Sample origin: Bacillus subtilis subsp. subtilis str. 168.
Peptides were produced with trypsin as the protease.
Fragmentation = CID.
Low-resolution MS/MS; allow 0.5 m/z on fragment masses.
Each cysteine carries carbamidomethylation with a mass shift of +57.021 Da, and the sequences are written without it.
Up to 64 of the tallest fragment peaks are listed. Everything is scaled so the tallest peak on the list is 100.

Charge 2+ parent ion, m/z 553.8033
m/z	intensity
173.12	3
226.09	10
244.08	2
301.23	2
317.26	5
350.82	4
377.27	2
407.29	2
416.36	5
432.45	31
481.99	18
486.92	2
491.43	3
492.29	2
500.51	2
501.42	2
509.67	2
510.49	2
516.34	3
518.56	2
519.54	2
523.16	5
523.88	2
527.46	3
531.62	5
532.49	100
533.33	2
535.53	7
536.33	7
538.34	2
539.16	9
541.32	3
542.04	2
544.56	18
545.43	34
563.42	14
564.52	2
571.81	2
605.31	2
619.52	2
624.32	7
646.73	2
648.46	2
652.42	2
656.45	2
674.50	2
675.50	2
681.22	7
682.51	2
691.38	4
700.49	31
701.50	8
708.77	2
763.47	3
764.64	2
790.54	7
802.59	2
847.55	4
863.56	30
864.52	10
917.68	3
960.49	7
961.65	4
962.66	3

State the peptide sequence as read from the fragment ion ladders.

The uncharged mass of the precursor at m/z 553.8033 (2+) is 1105.592 Da.

From a start of water plus a proton (19.018), the y ions read from the C-terminal end:
y ion 317.26: +298.24 = a gap, not read here
y ion 416.36: +99.10 = V
y ion 563.42: +147.06 = F
y ion 700.49: +137.07 = H
y ion 863.56: +163.07 = Y
Step from the last y ion to MH+: 243.04 = a mass that would fit D + K/Q, or E + N, or G + W, or R + S

b ladder, read from the N-terminal end, beginning with a proton (1.007):
b2 244.08: +243.07 = a mass that would fit D + K/Q, or E + N, or G + W, or R + S
b3 407.29: +163.21 = Y
b5 691.38: +284.09 = a mass that would fit F + H, or H + M(+15.99), or K/Q + R
b6 790.54: +99.16 = V
b7 847.55: +57.01 = G
b8 960.49: +112.94 = L/I
Remaining mass between the last b ion and MH+ - H2O: 128.10 = K/Q

The steps fix {243.07}YHFVGL(K/Q), where a mass stands for residues that they leave open. I and L are not distinguished.

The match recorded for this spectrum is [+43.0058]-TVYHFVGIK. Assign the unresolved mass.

243.07 Da is [+43.0058]-TV, whose residues add up to 243.122.
The whole peptide comes to 1105.592 Da, against 1105.592 measured.

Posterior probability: 85%
Peak annotations: b2-H2O 226.09 | b2 244.08 | y3 317.26 | y6++ 350.82 | b3 407.29 | y4 416.36 | y7++ 432.45 | y8++ 481.99 | a4 516.34 | y5 563.42 | y5 isotope 564.52 | b5 691.38 | y6 700.49 | y6 isotope 701.50 | b6 790.54 | b7 847.55 | y7 863.56 | y7 isotope 864.52 | b8 960.49 | b8 isotope 961.65